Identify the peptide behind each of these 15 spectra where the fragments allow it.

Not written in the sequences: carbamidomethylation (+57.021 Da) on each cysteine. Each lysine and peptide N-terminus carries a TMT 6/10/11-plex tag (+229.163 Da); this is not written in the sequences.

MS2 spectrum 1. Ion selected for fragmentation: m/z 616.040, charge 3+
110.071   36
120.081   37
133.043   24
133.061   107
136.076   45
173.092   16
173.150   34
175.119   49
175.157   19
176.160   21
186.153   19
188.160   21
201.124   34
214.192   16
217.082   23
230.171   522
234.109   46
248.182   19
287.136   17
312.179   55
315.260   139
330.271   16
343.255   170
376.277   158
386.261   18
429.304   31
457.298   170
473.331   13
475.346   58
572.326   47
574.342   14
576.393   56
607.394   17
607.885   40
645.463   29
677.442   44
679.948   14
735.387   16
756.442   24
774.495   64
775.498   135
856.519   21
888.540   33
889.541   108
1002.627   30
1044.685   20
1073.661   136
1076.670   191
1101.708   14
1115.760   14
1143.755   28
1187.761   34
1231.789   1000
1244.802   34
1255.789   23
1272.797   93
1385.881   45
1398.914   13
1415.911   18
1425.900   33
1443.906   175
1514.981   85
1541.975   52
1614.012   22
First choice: no reliable match
Measured neutral mass: 1845.098 Da

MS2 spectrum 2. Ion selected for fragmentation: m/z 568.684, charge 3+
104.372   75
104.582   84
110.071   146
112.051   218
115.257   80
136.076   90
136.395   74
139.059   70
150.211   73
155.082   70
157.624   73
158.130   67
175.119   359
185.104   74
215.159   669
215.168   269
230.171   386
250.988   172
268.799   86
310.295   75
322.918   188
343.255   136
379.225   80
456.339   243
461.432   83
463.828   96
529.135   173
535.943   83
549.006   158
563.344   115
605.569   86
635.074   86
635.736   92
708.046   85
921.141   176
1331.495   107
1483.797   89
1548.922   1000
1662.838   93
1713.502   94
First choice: unidentified
Measured neutral mass: 1703.030 Da

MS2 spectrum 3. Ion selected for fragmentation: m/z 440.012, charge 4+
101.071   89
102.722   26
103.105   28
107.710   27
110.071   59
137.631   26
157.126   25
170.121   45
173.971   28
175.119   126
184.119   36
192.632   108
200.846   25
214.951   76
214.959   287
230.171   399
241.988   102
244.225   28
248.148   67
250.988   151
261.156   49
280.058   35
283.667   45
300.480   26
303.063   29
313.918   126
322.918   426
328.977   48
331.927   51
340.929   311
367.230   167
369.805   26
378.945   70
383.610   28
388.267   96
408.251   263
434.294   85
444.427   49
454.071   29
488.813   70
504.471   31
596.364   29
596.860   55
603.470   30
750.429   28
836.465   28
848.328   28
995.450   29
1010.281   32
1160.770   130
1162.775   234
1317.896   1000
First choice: HQASQKENK, 45%
Measured neutral mass: 1756.019 Da
Assignments:
101.071   89 immonium Q
102.722   26 none
103.105   28 none
107.710   27 none
110.071   59 immonium H
137.631   26 none
157.126   25 none
170.121   45 none
173.971   28 none
175.119   126 none
184.119   36 b1 2+
192.632   108 none
200.846   25 none
214.951   76 none
214.959   287 none
230.171   399 intact tag
241.988   102 none
244.225   28 none
248.148   67 b2 2+
250.988   151 none
261.156   49 none
280.058   35 none
283.667   45 b3 2+
300.480   26 none
303.063   29 none
313.918   126 none
322.918   426 none
328.977   48 none
331.927   51 none
340.929   311 none
367.230   167 b1
369.805   26 none
378.945   70 none
383.610   28 none
388.267   96 none
408.251   263 none
434.294   85 none
444.427   49 none
454.071   29 none
488.813   70 y4 2+
504.471   31 none
596.364   29 y6 2+
596.860   55 none
603.470   30 none
750.429   28 none
836.465   28 none
848.328   28 none
995.450   29 none
1010.281   32 none
1160.770   130 none
1162.775   234 none
1317.896   1000 none

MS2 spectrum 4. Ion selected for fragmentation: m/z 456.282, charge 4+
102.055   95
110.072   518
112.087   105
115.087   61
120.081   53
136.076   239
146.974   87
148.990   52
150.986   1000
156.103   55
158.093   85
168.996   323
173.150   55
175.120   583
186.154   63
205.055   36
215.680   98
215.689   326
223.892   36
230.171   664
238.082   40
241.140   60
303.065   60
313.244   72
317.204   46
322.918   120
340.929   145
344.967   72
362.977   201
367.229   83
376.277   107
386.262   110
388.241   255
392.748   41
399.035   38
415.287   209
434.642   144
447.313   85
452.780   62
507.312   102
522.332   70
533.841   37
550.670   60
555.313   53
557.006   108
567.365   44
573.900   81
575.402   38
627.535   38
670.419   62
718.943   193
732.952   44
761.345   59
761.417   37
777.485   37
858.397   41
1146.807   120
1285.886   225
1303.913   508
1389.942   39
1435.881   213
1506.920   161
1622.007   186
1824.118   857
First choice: unassigned
Measured neutral mass: 1821.099 Da

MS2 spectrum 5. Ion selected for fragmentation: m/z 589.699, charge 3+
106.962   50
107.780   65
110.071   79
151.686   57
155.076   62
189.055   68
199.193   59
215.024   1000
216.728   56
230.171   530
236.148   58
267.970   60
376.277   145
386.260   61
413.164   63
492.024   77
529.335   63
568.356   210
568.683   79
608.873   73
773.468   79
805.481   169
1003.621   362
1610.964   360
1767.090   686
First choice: no peptide assigned
Measured neutral mass: 1766.075 Da

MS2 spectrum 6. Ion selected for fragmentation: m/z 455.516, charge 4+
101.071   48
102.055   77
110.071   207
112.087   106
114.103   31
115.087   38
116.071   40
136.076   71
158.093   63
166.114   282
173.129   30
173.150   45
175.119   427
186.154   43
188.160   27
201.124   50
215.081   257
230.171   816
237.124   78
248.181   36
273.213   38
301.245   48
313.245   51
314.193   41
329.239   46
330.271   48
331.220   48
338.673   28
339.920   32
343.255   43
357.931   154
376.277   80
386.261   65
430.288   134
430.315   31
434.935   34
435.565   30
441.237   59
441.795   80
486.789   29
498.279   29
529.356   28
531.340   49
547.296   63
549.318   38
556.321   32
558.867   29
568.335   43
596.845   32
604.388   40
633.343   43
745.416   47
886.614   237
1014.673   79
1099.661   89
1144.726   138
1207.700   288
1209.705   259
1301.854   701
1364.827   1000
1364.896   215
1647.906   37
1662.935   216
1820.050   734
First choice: VTVKQEETDRR, 99%
Formula: C71[13C]8H137N21[15N]2O25
Share of listed intensity explained: 31%
Protein: LIM domain only protein 7 (LMO7, Q8WWI1)
Measured neutral mass: 1818.035 Da
Assignments:
101.071   48 immonium Q
102.055   77 immonium E
110.071   207 none
112.087   106 immonium R-NH3
114.103   31 none
115.087   38 none
116.071   40 none
136.076   71 none
158.093   63 y1-NH3
166.114   282 y2 2+
173.129   30 none
173.150   45 none
175.119   427 y1
186.154   43 none
188.160   27 none
201.124   50 none
215.081   257 none
230.171   816 intact tag
237.124   78 none
248.181   36 none
273.213   38 none
301.245   48 a1
313.245   51 none
314.193   41 y2-NH3
329.239   46 b1
330.271   48 none
331.220   48 y2
338.673   28 y5 2+
339.920   32 none
343.255   43 none
357.931   154 none
376.277   80 none
386.261   65 none
430.288   134 b2
430.315   31 none
434.935   34 none
435.565   30 none
441.237   59 none
441.795   80 none
486.789   29 none
498.279   29 none
529.356   28 b3
531.340   49 none
547.296   63 y4
549.318   38 none
556.321   32 none
558.867   29 none
568.335   43 none
596.845   32 none
604.388   40 none
633.343   43 none
745.416   47 none
886.614   237 b4
1014.673   79 b5
1099.661   89 none
1144.726   138 none
1207.700   288 none
1209.705   259 none
1301.854   701 none
1364.827   1000 none
1364.896   215 none
1647.906   37 none
1662.935   216 none
1820.050   734 none

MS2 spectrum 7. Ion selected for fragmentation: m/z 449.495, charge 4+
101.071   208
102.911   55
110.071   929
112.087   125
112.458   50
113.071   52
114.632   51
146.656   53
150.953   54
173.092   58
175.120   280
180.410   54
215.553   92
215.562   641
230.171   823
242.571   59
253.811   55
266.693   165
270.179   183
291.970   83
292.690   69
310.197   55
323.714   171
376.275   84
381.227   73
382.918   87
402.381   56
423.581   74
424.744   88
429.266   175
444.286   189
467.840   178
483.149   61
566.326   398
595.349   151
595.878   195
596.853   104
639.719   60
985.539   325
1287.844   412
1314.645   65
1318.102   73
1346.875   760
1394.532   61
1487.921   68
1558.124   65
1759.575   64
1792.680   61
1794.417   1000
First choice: ISHQDHSDKNR, 75%
Measured neutral mass: 1793.951 Da
Assignments:
101.071   208 immonium Q
102.911   55 none
110.071   929 immonium H
112.087   125 immonium R-NH3
112.458   50 none
113.071   52 none
114.632   51 none
146.656   53 none
150.953   54 none
173.092   58 none
175.120   280 y1
180.410   54 none
215.553   92 none
215.562   641 none
230.171   823 intact tag
242.571   59 none
253.811   55 none
266.693   165 none
270.179   183 none
291.970   83 none
292.690   69 none
310.197   55 none
323.714   171 y3 2+
376.275   84 none
381.227   73 y4 2+
382.918   87 none
402.381   56 none
423.581   74 none
424.744   88 y5 2+
429.266   175 none
444.286   189 none
467.840   178 none
483.149   61 none
566.326   398 none
595.349   151 none
595.878   195 none
596.853   104 none
639.719   60 none
985.539   325 y6
1287.844   412 none
1314.645   65 none
1318.102   73 none
1346.875   760 none
1394.532   61 none
1487.921   68 none
1558.124   65 none
1759.575   64 none
1792.680   61 none
1794.417   1000 none

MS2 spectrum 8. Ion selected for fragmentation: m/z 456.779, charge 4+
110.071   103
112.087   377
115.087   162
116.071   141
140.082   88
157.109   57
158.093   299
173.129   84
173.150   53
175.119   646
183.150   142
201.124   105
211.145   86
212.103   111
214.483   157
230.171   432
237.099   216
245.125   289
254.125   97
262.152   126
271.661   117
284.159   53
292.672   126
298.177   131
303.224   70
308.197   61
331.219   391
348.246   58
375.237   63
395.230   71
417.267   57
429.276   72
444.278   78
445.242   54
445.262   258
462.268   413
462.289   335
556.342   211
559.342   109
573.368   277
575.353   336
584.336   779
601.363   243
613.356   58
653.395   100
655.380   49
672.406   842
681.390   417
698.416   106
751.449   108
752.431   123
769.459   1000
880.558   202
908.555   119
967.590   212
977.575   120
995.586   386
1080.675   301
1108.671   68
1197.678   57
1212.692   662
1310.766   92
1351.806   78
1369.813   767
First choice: unassigned
Measured neutral mass: 1823.087 Da

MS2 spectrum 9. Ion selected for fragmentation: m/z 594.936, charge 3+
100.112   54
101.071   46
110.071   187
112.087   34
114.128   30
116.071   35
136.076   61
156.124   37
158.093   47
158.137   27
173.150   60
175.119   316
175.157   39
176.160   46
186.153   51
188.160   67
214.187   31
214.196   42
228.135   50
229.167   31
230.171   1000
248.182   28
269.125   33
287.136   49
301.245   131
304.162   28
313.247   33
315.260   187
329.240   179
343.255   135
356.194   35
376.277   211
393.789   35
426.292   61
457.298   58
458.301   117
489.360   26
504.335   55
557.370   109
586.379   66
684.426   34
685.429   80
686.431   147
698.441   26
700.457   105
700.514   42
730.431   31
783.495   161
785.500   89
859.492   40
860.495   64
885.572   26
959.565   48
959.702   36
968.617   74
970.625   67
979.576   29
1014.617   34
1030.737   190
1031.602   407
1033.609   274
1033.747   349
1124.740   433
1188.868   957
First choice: unidentified
Measured neutral mass: 1781.786 Da

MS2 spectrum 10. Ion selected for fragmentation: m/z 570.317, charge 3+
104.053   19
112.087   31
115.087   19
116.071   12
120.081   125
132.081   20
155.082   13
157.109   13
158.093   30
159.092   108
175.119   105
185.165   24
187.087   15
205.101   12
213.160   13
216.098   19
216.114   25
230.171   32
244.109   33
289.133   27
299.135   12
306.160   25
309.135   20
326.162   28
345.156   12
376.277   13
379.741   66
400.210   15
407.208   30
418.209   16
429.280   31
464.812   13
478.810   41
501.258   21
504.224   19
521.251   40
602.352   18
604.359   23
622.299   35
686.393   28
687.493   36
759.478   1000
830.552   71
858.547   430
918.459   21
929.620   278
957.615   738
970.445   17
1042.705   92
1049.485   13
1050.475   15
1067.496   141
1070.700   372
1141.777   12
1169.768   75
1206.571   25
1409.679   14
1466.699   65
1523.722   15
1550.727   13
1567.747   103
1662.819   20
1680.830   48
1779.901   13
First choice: unknown
Measured neutral mass: 1707.929 Da

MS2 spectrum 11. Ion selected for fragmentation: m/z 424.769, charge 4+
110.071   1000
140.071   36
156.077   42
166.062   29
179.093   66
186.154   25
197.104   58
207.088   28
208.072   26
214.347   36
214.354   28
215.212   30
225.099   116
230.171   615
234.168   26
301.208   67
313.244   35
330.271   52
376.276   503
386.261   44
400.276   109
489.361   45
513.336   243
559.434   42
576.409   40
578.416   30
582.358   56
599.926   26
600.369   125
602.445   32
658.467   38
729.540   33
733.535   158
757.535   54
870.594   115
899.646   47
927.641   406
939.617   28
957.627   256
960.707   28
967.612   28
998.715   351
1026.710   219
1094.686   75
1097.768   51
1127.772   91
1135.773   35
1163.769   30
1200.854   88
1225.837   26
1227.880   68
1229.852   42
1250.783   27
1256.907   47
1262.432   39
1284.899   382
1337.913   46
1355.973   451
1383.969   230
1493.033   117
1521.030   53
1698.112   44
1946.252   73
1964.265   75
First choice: unassigned
Measured neutral mass: 1695.047 Da

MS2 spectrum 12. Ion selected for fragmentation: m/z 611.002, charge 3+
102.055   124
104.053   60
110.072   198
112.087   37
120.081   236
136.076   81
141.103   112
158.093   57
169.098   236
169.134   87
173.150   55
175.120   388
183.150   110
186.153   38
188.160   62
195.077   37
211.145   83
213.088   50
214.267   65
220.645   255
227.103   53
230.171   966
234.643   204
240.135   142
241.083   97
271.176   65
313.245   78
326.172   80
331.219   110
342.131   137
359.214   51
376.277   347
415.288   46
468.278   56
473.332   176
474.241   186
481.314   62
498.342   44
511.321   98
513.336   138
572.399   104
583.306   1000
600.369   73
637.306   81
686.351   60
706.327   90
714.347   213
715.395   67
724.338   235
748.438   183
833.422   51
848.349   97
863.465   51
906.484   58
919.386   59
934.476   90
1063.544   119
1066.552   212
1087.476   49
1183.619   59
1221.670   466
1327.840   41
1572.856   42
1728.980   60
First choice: no confident match
Measured neutral mass: 1829.984 Da

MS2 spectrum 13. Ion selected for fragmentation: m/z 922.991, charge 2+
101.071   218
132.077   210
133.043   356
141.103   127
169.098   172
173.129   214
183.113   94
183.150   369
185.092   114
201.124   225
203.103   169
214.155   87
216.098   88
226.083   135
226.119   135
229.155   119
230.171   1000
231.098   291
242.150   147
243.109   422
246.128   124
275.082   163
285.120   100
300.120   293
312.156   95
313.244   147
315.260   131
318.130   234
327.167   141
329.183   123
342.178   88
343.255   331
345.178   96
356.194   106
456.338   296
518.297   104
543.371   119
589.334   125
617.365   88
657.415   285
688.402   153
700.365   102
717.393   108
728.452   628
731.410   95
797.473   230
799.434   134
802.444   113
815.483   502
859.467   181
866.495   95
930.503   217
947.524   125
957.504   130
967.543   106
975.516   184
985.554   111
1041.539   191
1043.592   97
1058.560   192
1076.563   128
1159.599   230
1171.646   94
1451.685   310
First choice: unknown
Measured neutral mass: 1843.967 Da

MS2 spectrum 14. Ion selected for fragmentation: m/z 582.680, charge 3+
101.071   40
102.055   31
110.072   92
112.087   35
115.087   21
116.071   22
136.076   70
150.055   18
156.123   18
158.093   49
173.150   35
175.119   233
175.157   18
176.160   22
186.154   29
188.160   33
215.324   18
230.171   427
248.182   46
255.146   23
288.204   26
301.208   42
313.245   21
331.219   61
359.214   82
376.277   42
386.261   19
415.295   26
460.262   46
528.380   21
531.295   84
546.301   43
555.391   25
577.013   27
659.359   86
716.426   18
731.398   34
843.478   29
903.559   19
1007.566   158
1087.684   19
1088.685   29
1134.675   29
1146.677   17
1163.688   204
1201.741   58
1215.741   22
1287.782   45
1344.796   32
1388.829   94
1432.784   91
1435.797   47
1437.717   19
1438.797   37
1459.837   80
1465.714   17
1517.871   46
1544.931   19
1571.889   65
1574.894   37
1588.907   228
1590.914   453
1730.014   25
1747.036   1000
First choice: unidentified
Measured neutral mass: 1745.018 Da

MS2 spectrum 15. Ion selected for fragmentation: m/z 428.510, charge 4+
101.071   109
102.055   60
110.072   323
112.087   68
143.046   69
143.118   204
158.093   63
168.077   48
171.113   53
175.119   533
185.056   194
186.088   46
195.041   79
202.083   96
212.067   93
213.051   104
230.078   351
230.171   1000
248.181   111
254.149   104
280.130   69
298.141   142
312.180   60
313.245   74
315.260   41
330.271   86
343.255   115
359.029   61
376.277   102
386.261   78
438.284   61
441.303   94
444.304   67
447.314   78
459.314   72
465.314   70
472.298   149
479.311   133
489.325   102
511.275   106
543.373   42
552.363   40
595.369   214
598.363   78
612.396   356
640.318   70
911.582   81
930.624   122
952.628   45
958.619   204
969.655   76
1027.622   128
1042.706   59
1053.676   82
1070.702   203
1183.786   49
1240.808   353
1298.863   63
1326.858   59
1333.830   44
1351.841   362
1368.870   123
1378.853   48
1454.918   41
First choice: LTQKHYGLHR, 65%; LEQKLEAQHR as its M+1 isotope, 10%
Measured neutral mass: 1710.011 Da
Assignments under the best match:
101.071   109 immonium Q
102.055   60 none
110.072   323 immonium H
112.087   68 immonium R-NH3
143.046   69 none
143.118   204 none
158.093   63 y1-NH3
168.077   48 none
171.113   53 none
175.119   533 y1
185.056   194 none
186.088   46 none
195.041   79 none
202.083   96 none
212.067   93 none
213.051   104 none
230.078   351 none
230.171   1000 intact tag
248.181   111 none
254.149   104 none
280.130   69 none
298.141   142 none
312.180   60 y2
313.245   74 none
315.260   41 a1
330.271   86 none
343.255   115 b1
359.029   61 none
376.277   102 none
386.261   78 none
438.284   61 none
441.303   94 none
444.304   67 b2
447.314   78 none
459.314   72 none
465.314   70 b4 2+
472.298   149 none
479.311   133 none
489.325   102 none
511.275   106 none
543.373   42 none
552.363   40 none
595.369   214 none
598.363   78 none
612.396   356 none
640.318   70 none
911.582   81 none
930.624   122 none
952.628   45 none
958.619   204 none
969.655   76 none
1027.622   128 none
1042.706   59 none
1053.676   82 none
1070.702   203 none
1183.786   49 none
1240.808   353 none
1298.863   63 none
1326.858   59 none
1333.830   44 none
1351.841   362 none
1368.870   123 none
1378.853   48 none
1454.918   41 none

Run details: Biological source: Homo sapiens. Peptides were generated by digestion with trypsin. The instrument used was Q Exactive HF-X. These are deconvoluted peaks, so an ion of higher charge, the precursor included, can appear at its 1+ m/z.